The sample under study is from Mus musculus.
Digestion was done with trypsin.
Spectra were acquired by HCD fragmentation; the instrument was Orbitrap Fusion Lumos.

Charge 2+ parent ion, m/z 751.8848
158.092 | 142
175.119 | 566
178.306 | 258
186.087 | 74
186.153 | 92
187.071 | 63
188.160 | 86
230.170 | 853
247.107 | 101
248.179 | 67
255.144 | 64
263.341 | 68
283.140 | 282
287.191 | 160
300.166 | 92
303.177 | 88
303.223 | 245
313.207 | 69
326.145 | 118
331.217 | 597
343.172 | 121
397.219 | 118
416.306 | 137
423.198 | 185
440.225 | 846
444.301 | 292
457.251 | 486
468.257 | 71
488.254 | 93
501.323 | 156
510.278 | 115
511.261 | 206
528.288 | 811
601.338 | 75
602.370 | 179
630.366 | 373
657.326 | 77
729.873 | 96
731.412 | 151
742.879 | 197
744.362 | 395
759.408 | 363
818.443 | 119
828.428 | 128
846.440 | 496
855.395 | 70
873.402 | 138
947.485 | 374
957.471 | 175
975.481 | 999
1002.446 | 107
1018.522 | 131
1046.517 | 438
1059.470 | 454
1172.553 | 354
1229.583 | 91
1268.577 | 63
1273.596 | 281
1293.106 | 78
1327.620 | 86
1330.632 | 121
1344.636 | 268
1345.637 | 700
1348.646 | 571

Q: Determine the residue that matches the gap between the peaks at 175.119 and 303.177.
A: Peak-to-peak difference 128.058; matches glutamine (Q), residue mass 128.059.

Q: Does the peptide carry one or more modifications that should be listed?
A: Yes. On the peptide: a TMT 6/10/11-plex tag on the N-terminus.

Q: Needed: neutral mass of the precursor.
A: A neutral mass of 1501.755 Da follows from (m/z − 1.00728) × 2.

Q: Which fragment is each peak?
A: 175.119 y1, 303.177 y2, 457.251 y4, 528.288 y5, 657.326 y6, 744.362 y7, 873.402 y8, 1002.446 y9, 1059.470 y10, 1172.553 y11, 331.217 b1, 444.301 b2, 501.323 b3, 630.366 b4, 759.408 b5, 846.440 b6, 975.481 b7, 1046.517 b8, 158.092 y1-NH3, 343.172 y3-NH3, 440.225 y4-NH3, 511.261 y5-NH3, 855.395 y8-H2O, 828.428 b6-H2O, 957.471 b7-H2O, 303.223 a1, 416.306 a2, 602.370 a4, 731.412 a5, 818.443 a6, 947.485 a7, 1018.522 a8, 742.879 precursor-H2O²⁺, 186.087 int(GQ), 187.071 int(GE), 283.140 int(PGQ), 230.170 whole tag

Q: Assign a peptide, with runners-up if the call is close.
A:
  [+229.1629]-TLGEESEAPGQR: near certain

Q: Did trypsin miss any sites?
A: The peptide contains none.